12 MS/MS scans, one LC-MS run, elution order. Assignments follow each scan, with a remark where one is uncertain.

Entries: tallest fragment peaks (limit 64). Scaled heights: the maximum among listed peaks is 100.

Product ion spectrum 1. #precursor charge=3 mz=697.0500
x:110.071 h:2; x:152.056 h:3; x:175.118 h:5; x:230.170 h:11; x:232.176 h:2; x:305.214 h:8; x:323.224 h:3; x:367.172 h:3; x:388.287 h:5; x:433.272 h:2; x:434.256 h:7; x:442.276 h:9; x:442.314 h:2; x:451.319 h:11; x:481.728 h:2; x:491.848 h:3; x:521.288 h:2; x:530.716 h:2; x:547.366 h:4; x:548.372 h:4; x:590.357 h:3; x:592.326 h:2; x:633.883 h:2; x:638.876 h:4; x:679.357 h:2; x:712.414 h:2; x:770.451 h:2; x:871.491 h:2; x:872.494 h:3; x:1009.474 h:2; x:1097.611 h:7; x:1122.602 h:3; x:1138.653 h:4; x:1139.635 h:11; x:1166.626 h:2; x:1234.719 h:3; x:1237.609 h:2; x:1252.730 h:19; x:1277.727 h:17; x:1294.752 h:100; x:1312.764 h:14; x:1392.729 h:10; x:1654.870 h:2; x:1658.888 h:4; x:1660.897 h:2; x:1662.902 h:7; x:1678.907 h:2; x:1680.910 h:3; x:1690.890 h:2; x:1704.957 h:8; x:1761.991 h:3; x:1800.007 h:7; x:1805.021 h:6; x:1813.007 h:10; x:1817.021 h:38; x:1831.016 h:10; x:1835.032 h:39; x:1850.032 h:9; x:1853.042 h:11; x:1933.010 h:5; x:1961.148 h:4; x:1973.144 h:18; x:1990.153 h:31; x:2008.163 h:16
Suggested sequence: (tmtpro)-ESASS(ph)SSSVK(tmtpro)K(tmtpro) (25%); alternatively (tmtpro)-ESASSSSS(ph)VK(tmtpro)K(tmtpro) (20%); alternatively (tmtpro)-ESASSS(ph)SSVK(tmtpro)K(tmtpro) (20%); alternatively (tmtpro)-ESASSSS(ph)SVK(tmtpro)K(tmtpro) (20%)
Organism: Mus musculus
Fragment matches (best match): 451.319 (y_1); 442.314 (y_2++); 491.848 (y_3++); 434.256 (b_1); 521.288 (b_2); 592.326 (b_3); 679.357 (b_4); 1009.474 (b_8-H3PO4); 305.214 (whole tag)

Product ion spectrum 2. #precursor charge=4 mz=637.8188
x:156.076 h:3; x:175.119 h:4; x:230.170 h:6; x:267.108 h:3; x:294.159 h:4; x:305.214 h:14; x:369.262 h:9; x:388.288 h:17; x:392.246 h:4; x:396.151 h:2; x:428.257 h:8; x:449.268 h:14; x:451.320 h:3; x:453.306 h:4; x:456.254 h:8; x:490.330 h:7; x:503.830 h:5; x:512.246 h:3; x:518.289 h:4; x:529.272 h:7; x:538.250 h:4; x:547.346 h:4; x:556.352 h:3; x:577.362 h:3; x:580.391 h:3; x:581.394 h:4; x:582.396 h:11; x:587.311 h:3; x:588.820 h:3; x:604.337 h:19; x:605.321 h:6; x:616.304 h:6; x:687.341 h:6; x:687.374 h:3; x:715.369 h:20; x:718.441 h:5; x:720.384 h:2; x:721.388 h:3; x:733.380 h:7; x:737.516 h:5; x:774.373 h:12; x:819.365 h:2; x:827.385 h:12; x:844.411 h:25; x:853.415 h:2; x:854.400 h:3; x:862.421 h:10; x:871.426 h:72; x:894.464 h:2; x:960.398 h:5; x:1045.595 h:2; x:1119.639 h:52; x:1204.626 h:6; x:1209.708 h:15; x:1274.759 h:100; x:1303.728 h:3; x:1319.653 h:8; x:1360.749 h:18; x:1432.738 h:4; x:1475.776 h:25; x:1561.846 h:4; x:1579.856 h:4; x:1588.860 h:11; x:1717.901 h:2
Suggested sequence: (tmtpro)-SGS(ph)SQELDGK(tmtpro)PSASPQER (65%); alternatively (tmtpro)-SGSS(ph)QELDGK(tmtpro)PSASPQER (35%)
Organism: Mus musculus
Fragment matches (best match): 175.119 (y_1); 529.272 (y_4); 616.304 (y_5); 687.341 (y_6); 774.373 (y_7); 871.426 (y_8); 1303.728 (y_9); 1360.749 (y_10); 1475.776 (y_11); 1588.860 (y_12); 1717.901 (y_13); 392.246 (b_1); 449.268 (b_2); 960.398 (b_6); 512.246 (y_4-NH3); 853.415 (y_8-H2O); 854.400 (y_8-NH3); 518.289 (b_3-H3PO4); 605.321 (b_4-H3PO4); 733.380 (b_5-H3PO4); 862.421 (b_6-H3PO4); 1579.856 (b_10-H3PO4); 718.441 (internal-LDGK(tmtpro)); 305.214 (whole tag)

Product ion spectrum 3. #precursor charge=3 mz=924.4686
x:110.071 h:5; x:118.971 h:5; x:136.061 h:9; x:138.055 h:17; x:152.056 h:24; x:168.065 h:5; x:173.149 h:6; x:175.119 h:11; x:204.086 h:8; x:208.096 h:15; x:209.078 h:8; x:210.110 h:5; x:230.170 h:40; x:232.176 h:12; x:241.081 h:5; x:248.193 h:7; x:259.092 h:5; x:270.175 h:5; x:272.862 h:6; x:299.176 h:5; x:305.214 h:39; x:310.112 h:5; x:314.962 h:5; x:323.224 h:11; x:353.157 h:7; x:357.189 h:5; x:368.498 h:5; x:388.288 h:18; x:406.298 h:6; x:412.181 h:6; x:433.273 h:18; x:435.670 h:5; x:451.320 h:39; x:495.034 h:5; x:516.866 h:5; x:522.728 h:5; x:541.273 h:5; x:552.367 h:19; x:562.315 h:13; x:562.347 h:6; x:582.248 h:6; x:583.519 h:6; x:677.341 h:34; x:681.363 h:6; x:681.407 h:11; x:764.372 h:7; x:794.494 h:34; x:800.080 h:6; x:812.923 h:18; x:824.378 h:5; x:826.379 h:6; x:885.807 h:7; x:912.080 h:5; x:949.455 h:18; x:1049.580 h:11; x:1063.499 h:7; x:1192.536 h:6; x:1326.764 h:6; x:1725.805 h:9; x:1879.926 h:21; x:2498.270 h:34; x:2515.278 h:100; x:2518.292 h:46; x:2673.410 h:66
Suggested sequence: (tmtpro)-QEDSGQNEK(tmtpro)AS(ph)DLETK(tmtpro) (99%)
PTMs: a TMTpro tag on the N-terminus, a TMTpro tag on K9, phosphorylation on S11 and a TMTpro tag on K16
Bond coverage: 12 of 15
Organism: Mus musculus
Fragment matches: 451.320 (y_1); 552.367 (y_2); 681.407 (y_3); 794.494 (y_4); 433.273 (b_1); 562.315 (b_2); 677.341 (b_3); 764.372 (b_4); 949.455 (b_6); 1063.499 (b_7); 1192.536 (b_8); 812.923 (b_9++); 1049.580 (y_7-H3PO4); 1879.926 (b_12-H3PO4); 305.214 (whole tag)

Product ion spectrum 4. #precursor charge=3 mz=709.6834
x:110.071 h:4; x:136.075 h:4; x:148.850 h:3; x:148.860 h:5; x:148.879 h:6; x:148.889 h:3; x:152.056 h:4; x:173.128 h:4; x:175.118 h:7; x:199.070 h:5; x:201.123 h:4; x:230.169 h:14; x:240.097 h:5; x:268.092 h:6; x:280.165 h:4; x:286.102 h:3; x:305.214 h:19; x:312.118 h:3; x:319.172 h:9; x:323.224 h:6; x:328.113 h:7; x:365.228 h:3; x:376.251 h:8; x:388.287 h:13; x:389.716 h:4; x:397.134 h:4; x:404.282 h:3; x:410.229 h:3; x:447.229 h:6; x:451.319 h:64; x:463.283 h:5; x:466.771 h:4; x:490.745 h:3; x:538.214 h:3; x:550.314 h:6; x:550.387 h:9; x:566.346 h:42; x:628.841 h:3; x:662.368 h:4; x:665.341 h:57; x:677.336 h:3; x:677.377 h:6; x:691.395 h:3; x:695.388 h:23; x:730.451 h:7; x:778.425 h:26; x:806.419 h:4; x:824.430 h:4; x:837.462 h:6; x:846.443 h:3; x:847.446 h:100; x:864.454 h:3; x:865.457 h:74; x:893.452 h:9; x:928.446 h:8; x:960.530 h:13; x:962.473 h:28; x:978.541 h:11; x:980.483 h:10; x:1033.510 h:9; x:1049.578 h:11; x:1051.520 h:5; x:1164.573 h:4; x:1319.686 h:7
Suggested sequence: (tmtpro)-ASSDLSIASS(ph)EEDK(tmtpro) (90%); alternatively (tmtpro)-ASSDLSIAS(ph)SEEDK(tmtpro) (5%)
PTMs: a TMTpro tag on the N-terminus, phosphorylation on S10 and a TMTpro tag on K14
Bond coverage: 12 of 13
Organism: Mus musculus
Fragment matches (best match): 451.319 (y_1); 566.346 (y_2); 695.388 (y_3); 824.430 (y_4); 376.251 (b_1); 463.283 (b_2); 550.314 (b_3); 665.341 (b_4); 778.425 (b_5); 865.457 (b_6); 978.541 (b_7); 1049.578 (b_8); 677.377 (y_3-H2O); 806.419 (y_4-H2O); 893.452 (y_5-H3PO4); 447.229 (y_5-H3PO4++); 980.483 (y_6-H3PO4); 490.745 (y_6-H3PO4++); 1051.520 (y_7-H3PO4); 847.446 (b_6-H2O); 960.530 (b_7-H2O); 837.462 (a_6); 173.128 (internal-LS-CO); 201.123 (internal-LS); 305.214 (whole tag)

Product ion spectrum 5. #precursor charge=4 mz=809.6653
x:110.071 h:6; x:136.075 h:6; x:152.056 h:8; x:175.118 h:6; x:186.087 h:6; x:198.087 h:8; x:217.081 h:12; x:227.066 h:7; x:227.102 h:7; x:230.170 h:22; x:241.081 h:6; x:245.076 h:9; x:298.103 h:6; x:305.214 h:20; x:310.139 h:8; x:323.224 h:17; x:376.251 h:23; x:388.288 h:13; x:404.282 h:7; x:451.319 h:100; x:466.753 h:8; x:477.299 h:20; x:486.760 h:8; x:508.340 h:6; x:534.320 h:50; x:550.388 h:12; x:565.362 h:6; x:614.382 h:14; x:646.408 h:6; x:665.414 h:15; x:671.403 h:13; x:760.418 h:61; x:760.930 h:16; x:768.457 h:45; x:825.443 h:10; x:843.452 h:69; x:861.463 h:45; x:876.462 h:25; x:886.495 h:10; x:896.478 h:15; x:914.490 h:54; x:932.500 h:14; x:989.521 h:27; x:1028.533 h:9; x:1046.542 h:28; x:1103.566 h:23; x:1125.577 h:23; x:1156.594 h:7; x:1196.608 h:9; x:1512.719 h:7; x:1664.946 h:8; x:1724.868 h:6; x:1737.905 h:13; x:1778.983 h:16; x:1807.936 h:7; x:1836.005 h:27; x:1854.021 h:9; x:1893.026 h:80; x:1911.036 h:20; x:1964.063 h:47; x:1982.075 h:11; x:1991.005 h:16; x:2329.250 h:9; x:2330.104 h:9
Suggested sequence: (tmtpro)-ATGPETAGGGAAGGGGGYRPIIQS(ph)PGYK(tmtpro) (99%)
PTMs: a TMTpro tag on the N-terminus, phosphorylation on S24 and a TMTpro tag on K28
Bond coverage: 14 of 27
Organism: Mus musculus
Fragment matches: 451.319 (y_1); 614.382 (y_2); 671.403 (y_3); 768.457 (y_4); 1991.005 (y_16); 376.251 (b_1); 477.299 (b_2); 534.320 (b_3); 760.418 (b_5); 861.463 (b_6); 932.500 (b_7); 989.521 (b_8); 1046.542 (b_9); 1103.566 (b_10); 1664.946 (y_12-H3PO4); 1778.983 (y_14-H3PO4); 1836.005 (y_15-H3PO4); 1893.026 (y_16-H3PO4); 1964.063 (y_17-H3PO4); 843.452 (b_6-H2O); 914.490 (b_7-H2O); 1028.533 (b_9-H2O); 1156.594 (b_11-H2O); 186.087 (internal-AGG); 227.102 (internal-PE); 136.075 (immonium Y); 305.214 (whole tag)

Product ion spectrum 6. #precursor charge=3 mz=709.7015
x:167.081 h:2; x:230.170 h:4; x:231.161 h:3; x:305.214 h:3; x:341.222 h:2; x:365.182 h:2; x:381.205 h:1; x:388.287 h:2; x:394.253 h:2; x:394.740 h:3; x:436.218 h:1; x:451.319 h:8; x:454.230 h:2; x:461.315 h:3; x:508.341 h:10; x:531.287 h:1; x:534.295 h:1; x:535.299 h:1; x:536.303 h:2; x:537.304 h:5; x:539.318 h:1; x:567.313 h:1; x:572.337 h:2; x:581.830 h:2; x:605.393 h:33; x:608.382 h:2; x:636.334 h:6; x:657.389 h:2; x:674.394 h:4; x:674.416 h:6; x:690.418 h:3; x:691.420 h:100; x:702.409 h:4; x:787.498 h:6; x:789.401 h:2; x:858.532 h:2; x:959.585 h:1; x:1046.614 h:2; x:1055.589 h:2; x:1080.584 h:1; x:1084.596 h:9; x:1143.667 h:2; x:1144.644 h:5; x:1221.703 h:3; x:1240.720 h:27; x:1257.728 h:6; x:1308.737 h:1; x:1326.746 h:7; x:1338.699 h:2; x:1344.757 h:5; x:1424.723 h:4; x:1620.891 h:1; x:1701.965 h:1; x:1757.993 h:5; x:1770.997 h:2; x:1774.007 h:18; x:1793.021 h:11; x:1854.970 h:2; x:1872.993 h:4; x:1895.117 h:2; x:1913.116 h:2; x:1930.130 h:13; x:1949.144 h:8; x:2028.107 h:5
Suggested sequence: (tmtpro)-RFT(ph)PPSTALS(ph)PGK(tmtpro) (99%)
PTMs: a TMTpro tag on the N-terminus, phosphorylation on T3, phosphorylation on S10 and a TMTpro tag on K13
Bond coverage: 6 of 12
Organism: Mus musculus
Fragment matches: 451.319 (y_1); 508.341 (y_2); 605.393 (y_3); 1338.699 (y_10); 461.315 (b_1); 231.161 (b_1++); 608.382 (b_2); 789.401 (b_3); 674.416 (y_4-H3PO4); 787.498 (y_5-H3PO4); 394.253 (y_5-H3PO4++); 858.532 (y_6-H3PO4); 959.585 (y_7-H3PO4); 1046.614 (y_8-H3PO4); 1143.667 (y_9-H3PO4); 572.337 (y_9-H3PO4++); 1240.720 (y_10-H3PO4); 691.420 (b_3-H3PO4); 394.740 (b_4-H3PO4++); 537.304 (b_7-H3PO4++); 1144.644 (b_8-H3PO4); 1257.728 (b_9-H3PO4); 1424.723 (b_10-H3PO4); 454.230 (internal-PPSTA); 567.313 (internal-PPSTAL); 305.214 (whole tag)

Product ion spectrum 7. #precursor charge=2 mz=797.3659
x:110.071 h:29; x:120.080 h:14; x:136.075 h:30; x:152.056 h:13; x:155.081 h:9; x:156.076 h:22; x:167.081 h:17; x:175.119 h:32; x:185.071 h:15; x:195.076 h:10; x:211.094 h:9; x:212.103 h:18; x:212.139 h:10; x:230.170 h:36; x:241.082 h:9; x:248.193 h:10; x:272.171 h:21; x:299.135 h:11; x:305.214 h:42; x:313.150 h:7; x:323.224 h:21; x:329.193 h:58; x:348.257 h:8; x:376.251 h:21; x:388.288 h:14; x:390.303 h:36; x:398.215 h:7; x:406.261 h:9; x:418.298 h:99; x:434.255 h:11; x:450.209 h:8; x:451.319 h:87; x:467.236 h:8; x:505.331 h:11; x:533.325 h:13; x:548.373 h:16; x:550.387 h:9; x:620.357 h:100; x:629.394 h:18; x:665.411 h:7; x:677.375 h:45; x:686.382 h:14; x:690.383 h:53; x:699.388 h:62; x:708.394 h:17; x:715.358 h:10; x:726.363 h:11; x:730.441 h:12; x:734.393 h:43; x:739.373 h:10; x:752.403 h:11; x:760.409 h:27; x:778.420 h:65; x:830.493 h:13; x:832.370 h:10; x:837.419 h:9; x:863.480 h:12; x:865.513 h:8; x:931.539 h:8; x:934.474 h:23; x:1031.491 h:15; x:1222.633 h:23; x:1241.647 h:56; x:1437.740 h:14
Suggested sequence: (tmtpro)-ISDPLTS(ph)S(ph)PGR (98%)
PTMs: a TMTpro tag on the N-terminus, phosphorylation on S7 and phosphorylation on S8
Bond coverage: 7 of 10
Organism: Mus musculus
Fragment matches: 175.119 (y_1); 329.193 (y_3); 418.298 (b_1); 505.331 (b_2); 620.357 (b_3); 830.493 (b_5); 931.539 (b_6); 398.215 (y_4-H3PO4); 390.303 (a_1); 305.214 (whole tag)

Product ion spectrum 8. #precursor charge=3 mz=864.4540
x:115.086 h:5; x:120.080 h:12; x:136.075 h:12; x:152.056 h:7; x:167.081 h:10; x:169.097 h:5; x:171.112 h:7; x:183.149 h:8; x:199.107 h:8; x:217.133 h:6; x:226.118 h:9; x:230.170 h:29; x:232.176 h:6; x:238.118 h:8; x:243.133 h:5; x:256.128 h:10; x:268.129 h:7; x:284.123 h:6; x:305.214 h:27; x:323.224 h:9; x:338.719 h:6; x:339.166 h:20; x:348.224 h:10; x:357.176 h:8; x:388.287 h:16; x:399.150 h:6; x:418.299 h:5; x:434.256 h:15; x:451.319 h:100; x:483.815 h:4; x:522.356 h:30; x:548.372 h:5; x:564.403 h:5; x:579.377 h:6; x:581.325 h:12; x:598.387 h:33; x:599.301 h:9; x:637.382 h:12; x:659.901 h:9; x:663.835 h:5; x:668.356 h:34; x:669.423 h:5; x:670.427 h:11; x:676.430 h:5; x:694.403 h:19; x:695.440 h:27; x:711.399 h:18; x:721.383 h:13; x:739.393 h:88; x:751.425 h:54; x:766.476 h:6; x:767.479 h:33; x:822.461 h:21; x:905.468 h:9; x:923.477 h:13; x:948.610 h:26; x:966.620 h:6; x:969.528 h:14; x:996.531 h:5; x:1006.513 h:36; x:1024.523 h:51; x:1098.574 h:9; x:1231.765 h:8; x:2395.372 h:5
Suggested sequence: (tmtpro)-EFSAPSTPTGTLEFAGGDAK(tmtpro) (99%)
PTMs: a TMTpro tag on the N-terminus and a TMTpro tag on K20
Bond coverage: 14 of 19
Organism: Mus musculus
Fragment matches: 451.319 (y_1); 522.356 (y_2); 637.382 (y_3); 694.403 (y_4); 751.425 (y_5); 822.461 (y_6); 969.528 (y_7); 1098.574 (y_8); 434.256 (b_1); 581.325 (b_2); 668.356 (b_3); 739.393 (b_4); 923.477 (b_6); 1024.523 (b_7); 721.383 (b_4-H2O); 905.468 (b_6-H2O); 1006.513 (b_7-H2O); 711.399 (a_4); 996.531 (a_7); 169.097 (internal-AP); 171.112 (internal-TP-CO); 199.107 (internal-TP); 238.118 (internal-SAP-H2O); 243.133 (internal-LE); 256.128 (internal-SAP); 357.176 (internal-APST); 599.301 (internal-PTGTLE); 120.080 (immonium F); 305.214 (whole tag)

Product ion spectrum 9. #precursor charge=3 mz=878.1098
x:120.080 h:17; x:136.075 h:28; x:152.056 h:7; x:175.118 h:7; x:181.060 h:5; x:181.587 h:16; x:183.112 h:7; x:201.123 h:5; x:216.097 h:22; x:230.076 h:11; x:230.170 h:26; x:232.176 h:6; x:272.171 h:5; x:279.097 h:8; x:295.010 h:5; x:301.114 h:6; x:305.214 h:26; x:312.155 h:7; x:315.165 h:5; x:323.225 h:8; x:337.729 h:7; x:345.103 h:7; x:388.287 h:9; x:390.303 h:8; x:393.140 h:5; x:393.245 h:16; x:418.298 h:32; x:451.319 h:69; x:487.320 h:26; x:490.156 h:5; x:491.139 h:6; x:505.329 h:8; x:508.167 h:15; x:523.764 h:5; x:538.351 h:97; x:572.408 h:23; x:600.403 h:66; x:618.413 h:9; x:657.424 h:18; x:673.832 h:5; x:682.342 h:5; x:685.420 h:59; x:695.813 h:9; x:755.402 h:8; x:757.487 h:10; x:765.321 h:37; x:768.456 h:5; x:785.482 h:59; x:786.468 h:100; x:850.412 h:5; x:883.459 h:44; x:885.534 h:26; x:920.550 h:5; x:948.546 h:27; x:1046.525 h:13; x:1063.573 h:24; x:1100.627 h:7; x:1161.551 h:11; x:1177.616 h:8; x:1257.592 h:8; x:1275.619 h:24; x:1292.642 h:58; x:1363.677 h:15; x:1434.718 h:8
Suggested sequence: (tmtpro)-LS(ph)IGQYDNDAASQVTFSK(tmtpro) (99%)
PTMs: a TMTpro tag on the N-terminus, phosphorylation on S2 and a TMTpro tag on K18
Bond coverage: 11 of 17
Organism: Mus musculus
Fragment matches: 451.319 (y_1); 538.351 (y_2); 685.420 (y_3); 786.468 (y_4); 885.534 (y_5); 1100.627 (y_7); 418.298 (b_1); 755.402 (b_4); 883.459 (b_5); 1046.525 (b_6); 1161.551 (b_7); 768.456 (y_4-H2O); 487.320 (b_2-H3PO4); 600.403 (b_3-H3PO4); 657.424 (b_4-H3PO4); 785.482 (b_5-H3PO4); 948.546 (b_6-H3PO4); 1063.573 (b_7-H3PO4); 1177.616 (b_8-H3PO4); 1257.592 (b_8-H2O); 1292.642 (b_9-H3PO4); 1363.677 (b_10-H3PO4); 1434.718 (b_11-H3PO4); 390.303 (a_1); 183.112 (internal-VT-H2O); 201.123 (internal-VT); 216.097 (internal-SQ); 230.076 (internal-DN); 279.097 (internal-YD); 301.114 (internal-NDA); 315.165 (internal-SQV); 345.103 (internal-DND); 393.140 (internal-YDN); 508.167 (internal-YDND); 120.080 (immonium F); 136.075 (immonium Y); 305.214 (whole tag)

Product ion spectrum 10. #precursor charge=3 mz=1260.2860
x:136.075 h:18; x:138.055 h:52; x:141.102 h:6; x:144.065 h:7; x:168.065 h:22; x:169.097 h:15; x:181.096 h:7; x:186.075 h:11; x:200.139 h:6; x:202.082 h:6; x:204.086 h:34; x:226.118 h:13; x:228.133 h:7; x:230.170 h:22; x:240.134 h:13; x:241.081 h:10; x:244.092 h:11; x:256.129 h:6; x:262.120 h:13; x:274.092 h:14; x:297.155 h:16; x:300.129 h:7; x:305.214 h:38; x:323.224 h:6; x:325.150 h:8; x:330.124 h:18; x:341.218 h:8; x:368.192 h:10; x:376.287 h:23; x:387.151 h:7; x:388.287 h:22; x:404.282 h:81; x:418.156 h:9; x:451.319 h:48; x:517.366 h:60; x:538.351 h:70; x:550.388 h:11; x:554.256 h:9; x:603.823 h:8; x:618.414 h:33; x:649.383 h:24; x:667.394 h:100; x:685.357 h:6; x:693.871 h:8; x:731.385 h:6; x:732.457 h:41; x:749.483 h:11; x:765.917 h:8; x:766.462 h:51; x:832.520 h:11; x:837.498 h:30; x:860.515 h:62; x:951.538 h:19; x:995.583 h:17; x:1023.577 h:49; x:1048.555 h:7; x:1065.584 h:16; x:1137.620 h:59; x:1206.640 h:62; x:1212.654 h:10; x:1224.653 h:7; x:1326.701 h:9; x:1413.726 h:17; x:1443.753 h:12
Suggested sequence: (tmtpro)-VITNQYNS(ph)PTGLYSSENISNFNNAVESK(tmtpro) (80%); alternatively (tmtpro)-VITNQYNSPT(ph)GLYSSENISNFNNAVESK(tmtpro) (10%)
Organism: Mus musculus
Fragment matches (best match): 451.319 (y_1); 538.351 (y_2); 667.394 (y_3); 766.462 (y_4); 837.498 (y_5); 951.538 (y_6); 1065.584 (y_7); 1212.654 (y_8); 1326.701 (y_9); 1413.726 (y_10); 404.282 (b_1); 517.366 (b_2); 618.414 (b_3); 732.457 (b_4); 860.515 (b_5); 1023.577 (b_6); 1137.620 (b_7); 649.383 (y_3-H2O); 1048.555 (y_7-NH3); 1206.640 (b_8-H3PO4); 376.287 (a_1); 832.520 (a_5); 995.583 (a_6); 200.139 (internal-NI-CO); 202.082 (internal-SN); 228.133 (internal-NI); 244.092 (internal-EN); 256.129 (internal-PTG); 262.120 (internal-NF); 300.129 (internal-NNA); 418.156 (internal-SSEN); 136.075 (immonium Y); 305.214 (whole tag)

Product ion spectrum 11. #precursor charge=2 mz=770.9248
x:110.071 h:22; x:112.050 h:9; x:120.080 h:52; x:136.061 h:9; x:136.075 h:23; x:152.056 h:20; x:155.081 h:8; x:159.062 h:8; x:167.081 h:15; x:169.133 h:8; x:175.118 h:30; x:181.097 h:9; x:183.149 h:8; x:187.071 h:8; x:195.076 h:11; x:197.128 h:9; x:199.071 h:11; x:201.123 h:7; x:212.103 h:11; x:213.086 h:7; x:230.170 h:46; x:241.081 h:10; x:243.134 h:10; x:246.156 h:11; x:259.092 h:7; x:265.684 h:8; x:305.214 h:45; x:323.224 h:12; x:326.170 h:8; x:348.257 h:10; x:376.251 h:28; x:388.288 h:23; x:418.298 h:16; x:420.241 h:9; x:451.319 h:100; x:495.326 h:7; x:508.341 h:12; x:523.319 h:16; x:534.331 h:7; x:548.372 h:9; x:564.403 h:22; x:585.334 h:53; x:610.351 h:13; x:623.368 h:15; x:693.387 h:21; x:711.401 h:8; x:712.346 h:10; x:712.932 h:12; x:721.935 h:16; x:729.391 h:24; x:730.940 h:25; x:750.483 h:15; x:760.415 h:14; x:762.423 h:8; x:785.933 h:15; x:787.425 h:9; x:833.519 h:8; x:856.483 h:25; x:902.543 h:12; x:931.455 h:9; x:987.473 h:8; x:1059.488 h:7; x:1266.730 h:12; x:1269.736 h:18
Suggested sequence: (tmtpro)-AFST(ph)WLK(tmtpro) (99%)
PTMs: a TMTpro tag on the N-terminus, phosphorylation on T4 and a TMTpro tag on K7
Bond coverage: 6 of 6
Organism: Mus musculus
Fragment matches: 451.319 (y_1); 564.403 (y_2); 750.483 (y_3); 376.251 (b_1); 523.319 (b_2); 610.351 (b_3); 833.519 (y_4-H3PO4); 693.387 (b_4-H3PO4); 348.257 (a_1); 495.326 (a_2); 721.935 (p-H3PO4++); 120.080 (immonium F); 305.214 (whole tag)

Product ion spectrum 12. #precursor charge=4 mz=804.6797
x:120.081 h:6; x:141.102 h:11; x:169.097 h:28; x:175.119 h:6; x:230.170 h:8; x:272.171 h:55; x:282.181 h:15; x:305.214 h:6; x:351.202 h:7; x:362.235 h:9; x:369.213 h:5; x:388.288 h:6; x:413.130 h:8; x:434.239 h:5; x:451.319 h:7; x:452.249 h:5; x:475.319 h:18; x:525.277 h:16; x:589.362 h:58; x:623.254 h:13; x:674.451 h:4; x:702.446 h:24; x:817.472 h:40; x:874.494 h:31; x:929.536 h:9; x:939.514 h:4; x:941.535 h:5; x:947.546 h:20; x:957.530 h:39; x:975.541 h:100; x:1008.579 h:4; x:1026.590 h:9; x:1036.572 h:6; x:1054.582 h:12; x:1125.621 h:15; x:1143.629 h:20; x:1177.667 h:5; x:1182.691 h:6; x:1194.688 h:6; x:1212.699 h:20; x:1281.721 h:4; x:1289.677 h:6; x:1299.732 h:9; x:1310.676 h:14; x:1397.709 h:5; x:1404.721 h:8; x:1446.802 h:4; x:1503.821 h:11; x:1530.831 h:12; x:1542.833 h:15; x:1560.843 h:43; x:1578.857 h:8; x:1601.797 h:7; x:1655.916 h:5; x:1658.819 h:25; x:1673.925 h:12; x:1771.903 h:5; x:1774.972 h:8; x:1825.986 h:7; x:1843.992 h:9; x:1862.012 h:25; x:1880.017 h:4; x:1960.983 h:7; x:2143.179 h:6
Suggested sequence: (tmtpro)-GLNLDGTPALSTLGGFSPASK(tmtpro)PSS(ph)PR (90%); alternatively (tmtpro)-GLNLDGTPALSTLGGFSPASK(tmtpro)PS(ph)SPR (10%)
PTMs: a TMTpro tag on the N-terminus, a TMTpro tag on K21 and phosphorylation on S24
Bond coverage: 16 of 25
Organism: Mus musculus
Fragment matches (best match): 175.119 (y_1); 272.171 (y_2); 623.254 (y_5); 1310.676 (y_9); 1397.709 (y_10); 1601.797 (y_12); 1658.819 (y_13); 1771.903 (y_14); 362.235 (b_1); 475.319 (b_2); 589.362 (b_3); 702.446 (b_4); 817.472 (b_5); 874.494 (b_6); 975.541 (b_7); 1143.629 (b_9); 525.277 (y_5-H3PO4); 1212.699 (y_9-H3PO4); 1299.732 (y_10-H3PO4); 1446.802 (y_11-H3PO4); 1503.821 (y_12-H3PO4); 1560.843 (y_13-H3PO4); 1673.925 (y_14-H3PO4); 1774.972 (y_15-H3PO4); 1862.012 (y_16-H3PO4); 2143.179 (y_19-H3PO4); 957.530 (b_7-H2O); 1054.582 (b_8-H2O); 1125.621 (b_9-H2O); 674.451 (a_4); 947.546 (a_7); 141.102 (internal-PA-CO); 169.097 (internal-PA); 282.181 (internal-PAL); 369.213 (internal-PALS); 120.081 (immonium F); 305.214 (whole tag)

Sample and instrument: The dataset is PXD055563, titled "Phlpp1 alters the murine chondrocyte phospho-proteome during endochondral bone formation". Sample organism: Mus musculus. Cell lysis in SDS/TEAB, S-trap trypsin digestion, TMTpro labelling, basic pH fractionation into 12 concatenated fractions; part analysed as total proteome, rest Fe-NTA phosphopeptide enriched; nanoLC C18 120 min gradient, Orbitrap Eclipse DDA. Sample details: material: chondrocytes; extract: phosphopeptide enriched (Fe-NTA); fraction: 12. Digest: trypsin.